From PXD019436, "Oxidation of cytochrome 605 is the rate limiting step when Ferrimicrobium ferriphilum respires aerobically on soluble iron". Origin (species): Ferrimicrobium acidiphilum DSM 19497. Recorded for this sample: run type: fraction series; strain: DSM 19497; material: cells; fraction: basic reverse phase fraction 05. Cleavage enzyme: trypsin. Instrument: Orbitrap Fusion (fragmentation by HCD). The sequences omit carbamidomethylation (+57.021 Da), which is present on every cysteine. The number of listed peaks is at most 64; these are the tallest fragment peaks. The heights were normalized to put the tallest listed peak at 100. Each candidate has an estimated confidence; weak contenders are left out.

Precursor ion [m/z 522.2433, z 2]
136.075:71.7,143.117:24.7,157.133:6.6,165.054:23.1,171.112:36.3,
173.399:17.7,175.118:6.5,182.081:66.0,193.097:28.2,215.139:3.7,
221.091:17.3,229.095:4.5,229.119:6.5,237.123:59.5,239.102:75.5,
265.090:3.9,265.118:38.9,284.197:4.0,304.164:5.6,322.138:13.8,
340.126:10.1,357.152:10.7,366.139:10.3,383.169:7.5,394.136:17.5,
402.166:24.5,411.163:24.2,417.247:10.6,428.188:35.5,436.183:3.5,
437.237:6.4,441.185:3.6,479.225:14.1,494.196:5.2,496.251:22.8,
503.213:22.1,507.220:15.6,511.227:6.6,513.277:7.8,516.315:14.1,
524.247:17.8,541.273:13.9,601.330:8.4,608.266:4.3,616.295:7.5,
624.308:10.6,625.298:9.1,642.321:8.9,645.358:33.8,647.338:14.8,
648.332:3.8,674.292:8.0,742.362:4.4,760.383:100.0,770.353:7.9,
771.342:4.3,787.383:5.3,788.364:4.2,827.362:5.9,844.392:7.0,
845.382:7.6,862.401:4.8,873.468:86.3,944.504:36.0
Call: AGNNAITYGY
Reliability: 99%
Calculated monoisotopic mass: 1042.4720 Da | Cleavages seen: 6 of 9 | Observed mass: 1042.472 Da | Cleavage: one end was not made by the enzyme
Identified fragments: 136.075: Imm-Y, 182.081: y1, 221.091: y2-H2O, 239.102: y2, 322.138: internal-TYG, 340.126: b4-NH3, 357.152: b4, 402.166: y3, 411.163: b5-NH3, 428.188: b5, 503.213: y4, 513.277: a6, 524.247: b6-NH3, 541.273: b6, 616.295: y5, 624.308: b7-H2O, 625.298: b7-NH3, 642.321: b7, 788.364: b8-NH3, 844.392: b9-H2O, 845.382: b9-NH3, 862.401: b9